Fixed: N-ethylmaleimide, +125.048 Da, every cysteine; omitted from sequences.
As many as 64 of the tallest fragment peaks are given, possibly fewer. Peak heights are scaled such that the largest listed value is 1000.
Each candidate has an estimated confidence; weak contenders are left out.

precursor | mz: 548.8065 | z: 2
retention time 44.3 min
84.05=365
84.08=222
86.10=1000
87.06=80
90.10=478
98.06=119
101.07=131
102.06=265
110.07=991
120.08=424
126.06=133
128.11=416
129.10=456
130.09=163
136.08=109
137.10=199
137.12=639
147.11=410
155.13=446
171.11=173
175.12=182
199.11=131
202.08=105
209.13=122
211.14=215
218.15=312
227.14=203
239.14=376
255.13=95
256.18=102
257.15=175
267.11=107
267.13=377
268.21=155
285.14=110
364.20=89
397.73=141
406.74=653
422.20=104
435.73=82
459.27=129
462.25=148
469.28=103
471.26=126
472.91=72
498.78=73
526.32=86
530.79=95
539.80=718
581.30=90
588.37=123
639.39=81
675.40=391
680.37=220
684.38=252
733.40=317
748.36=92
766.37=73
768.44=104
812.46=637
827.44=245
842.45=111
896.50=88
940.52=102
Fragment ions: 86.10 immonium L/I; 110.07 immonium H; 539.80 p-H2O^2; 406.74 y8^2; 812.46 y8; 129.10 y1-H2O; 128.11 a1; 147.11 y1; 675.40 y7; 267.13 b2-H2O; 84.05 immonium E-H2O; 218.15 y2; 102.06 immonium E; 84.08 immonium K-NH3; 257.15 a2; 130.09 y1-NH3; 462.25 y9-H2O^2; 397.73 y8-H2O^2; 471.26 y9^2; 588.37 y6; 285.14 b2; 267.11 internal EH; 422.20 b3; 748.36 b7-H2O; 766.37 b7
Candidate: [Acetyl]-LEHSGVTIAK
Assignment confidence: 0.80
Observed mass: 1095.598 Da

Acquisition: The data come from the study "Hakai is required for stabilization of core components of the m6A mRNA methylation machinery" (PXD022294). The sample comes from Drosophila melanogaster. The sample: strain: S2R+; material: cells; silac mix: Hakai knockdown (heavy) vs lacZ control knockdown (light), forward. Peptides were generated by digestion with trypsin. Run on Q Exactive Plus, fragmented with HCD.